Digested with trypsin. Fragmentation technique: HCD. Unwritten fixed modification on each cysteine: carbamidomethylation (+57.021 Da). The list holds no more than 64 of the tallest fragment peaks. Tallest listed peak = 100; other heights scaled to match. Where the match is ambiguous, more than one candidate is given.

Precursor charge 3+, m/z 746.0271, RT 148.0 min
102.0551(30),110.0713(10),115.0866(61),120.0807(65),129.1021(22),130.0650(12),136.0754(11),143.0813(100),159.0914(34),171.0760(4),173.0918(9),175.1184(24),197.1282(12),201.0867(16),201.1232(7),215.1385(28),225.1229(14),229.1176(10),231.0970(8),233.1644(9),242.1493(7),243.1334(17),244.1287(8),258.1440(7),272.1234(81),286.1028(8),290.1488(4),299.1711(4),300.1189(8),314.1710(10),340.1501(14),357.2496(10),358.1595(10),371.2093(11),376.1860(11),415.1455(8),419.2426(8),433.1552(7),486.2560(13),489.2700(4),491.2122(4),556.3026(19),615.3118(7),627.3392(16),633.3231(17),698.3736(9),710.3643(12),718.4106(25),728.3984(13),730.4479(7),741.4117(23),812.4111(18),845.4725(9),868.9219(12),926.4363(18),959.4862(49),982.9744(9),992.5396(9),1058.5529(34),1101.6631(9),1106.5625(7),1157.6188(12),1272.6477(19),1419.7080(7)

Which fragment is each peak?
175.1184 y1 | 419.2426 y3 | 556.3026 y4 | 627.3392 y5 | 314.1710 y5++ | 698.3736 y6 | 812.4111 y7 | 959.4862 y8 | 1058.5529 y9 | 1157.6188 y10 | 1272.6477 y11 | 1419.7080 y12 | 710.3643 y12++ | 868.9219 y15++ | 926.4363 y16++ | 982.9744 y17++ | 143.0813 b2 | 272.1234 b3 | 115.0866 a2 | 244.1287 a3 | 173.0918 internal AE-CO | 201.0867 internal AE | 201.1232 internal LD-CO | 215.1385 internal EL-CO | 225.1229 internal EL-H2O | 229.1176 internal LD | 231.0970 internal TE | 243.1334 internal EL | 340.1501 internal ELD-H2O | 358.1595 internal ELD | 433.1552 internal DSTE | 491.2122 internal EFDV | 102.0551 E immonium | 110.0713 H immonium | 120.0807 F immonium

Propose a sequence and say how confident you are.
AAELDSTEFDVVFNAAHMLR, probability 99%

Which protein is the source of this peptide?
Protein O-mannosyl-transferase TMTC2 (TMTC2, Q8N394), residues 737 to 756.

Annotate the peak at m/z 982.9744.
At m/z 982.9744: y17++, corresponding to the last 17 residues (LDSTEFDVVFNAAHMLR), charge 2+.